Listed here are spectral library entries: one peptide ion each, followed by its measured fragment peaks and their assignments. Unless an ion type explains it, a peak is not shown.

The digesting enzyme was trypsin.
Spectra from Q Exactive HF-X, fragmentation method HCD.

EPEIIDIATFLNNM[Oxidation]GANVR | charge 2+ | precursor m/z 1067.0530
102.0566 21 a(1)
175.1219 18 y(1)
209.0954 16 b(2)-18
215.1423 19 internal EI-28
227.1053 17 b(2)
243.1371 18 internal EI
338.1388 79 b(3)-18
340.1905 20 internal PEI
342.2065 15 internal IID
356.1494 29 b(3)
388.2325 10 y(3)
451.2242 100 b(4)-18
469.2360 35 b(4)
471.2528 14 internal EIID
516.2974 14 y(5)
564.3111 54 b(5)-18
568.3083 16 internal PEIID
582.3215 20 b(5)
679.3394 53 b(6)-18
697.3497 28 b(6)
777.3792 14 y(7)
792.4227 19 b(7)-18
810.4334 20 b(7)
827.4185 16 y(8)-64
891.4209 43 y(8)
940.5084 15 y(9)-64
1004.5076 50 y(9)
1087.5778 18 y(10)-64
1151.5789 42 y(10)
1188.6218 29 y(11)-64
1252.6239 61 y(11)
1259.6638 42 y(12)-64
1323.6620 91 y(12)
1372.7511 12 y(13)-64
1436.7480 22 y(13)
1551.7789 47 y(14)
1664.8732 24 y(15)
Conf.: 99%

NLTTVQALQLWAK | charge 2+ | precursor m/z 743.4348
101.0729 4 imm Q
129.1039 9 y(1)-18
130.0881 5 y(1)-17
147.1146 12 y(1)
185.0945 10 internal TT-18
187.1465 17 internal LT-28
197.1311 5 internal LT-18
200.1418 100 a(2)
201.1252 7 y(2)-17
203.1055 6 internal TT
211.1103 6 b(2)-17
215.1419 20 internal LT
218.1524 17 y(2)
228.1371 66 b(2)
242.1528 4 internal LQ
311.1751 11 b(3)-18
313.1918 4 internal QAL
329.1863 16 b(3)
404.2340 19 y(3)
412.2236 21 b(4)-18
430.2335 4 b(4)
511.2944 10 b(5)-18
517.3194 15 y(4)
645.3793 12 y(5)
758.4648 16 y(6)
829.5018 28 y(7)
940.5400 15 y(8)-17
957.5647 36 y(8)
1056.6324 22 y(9)
1157.6825 25 y(10)
1258.7311 31 y(11)
Conf.: 99%

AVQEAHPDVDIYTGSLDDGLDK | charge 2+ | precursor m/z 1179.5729
101.0730 5 imm Q
110.0729 13 imm H
129.1041 8 y(1)-18
130.0884 5 y(1)-17
147.1144 11 y(1)
171.1161 5 b(2)
209.1070 5 internal AH
258.1119 7 internal QE
262.1425 21 y(2)
299.1751 10 b(3)
329.1492 14 internal QEA
375.2307 6 y(3)
428.2201 18 b(4)
432.2504 62 y(4)
471.2622 7 a(5)
499.2562 34 b(5)
547.2784 34 y(5)
608.3216 50 a(6)
636.3173 100 b(6)
662.3052 16 y(6)
775.3889 7 y(7)
848.4019 11 b(8)
862.4216 12 y(8)
919.4489 18 y(9)
921.4463 9 y(17)-18^2+
930.4483 15 y(17)^2+
930.9498 21 y(17)^2+ isotope
947.4808 9 b(9)
965.9662 7 y(18)^2+
1020.5008 17 y(10)
1062.5021 18 b(10)
1086.0083 7 y(20)-17^2+
1171.0708 20 precursor-17^2+
1175.5826 17 b(11)
1183.5562 16 y(11)
1296.6509 14 y(12)
1338.6469 13 b(12)
1510.7502 7 y(14)
1722.8302 54 y(16)
1811.8668 9 b(17)
Conf.: 99%

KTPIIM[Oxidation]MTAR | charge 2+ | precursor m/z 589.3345
101.1090 3 a(1)
171.1148 3 internal TP-28
175.1213 6 y(1)
183.1516 25 internal PI-28
199.1105 2 internal TP
211.1468 21 internal PI
212.1418 14 b(2)-18
213.1256 3 b(2)-17
230.1530 21 b(2)
312.1981 3 internal TPI
324.2321 4 internal PII
347.2072 3 y(3)
369.6902 3 y(6)^2+
426.2343 3 y(7)^2+
442.7607 12 y(8)-64^2+
471.2705 2 internal PIIM[Oxidation]
474.7599 100 y(8)^2+
478.2492 6 y(4)
493.2848 2 y(9)-64^2+
516.2793 5 y(9)-18^2+
525.2833 10 y(9)^2+
557.3359 8 precursor-64^2+
561.2881 8 y(5)-64
580.3332 10 precursor-18^2+
625.2871 13 y(5)
674.3734 14 y(6)-64
738.3726 34 y(6)
787.4587 4 y(7)-64
851.4583 10 y(7)
884.5131 50 y(8)-64
948.5123 73 y(8)
985.5628 8 y(9)-64
1031.5459 2 y(9)-18
1049.5634 9 y(9)
Conf.: 95%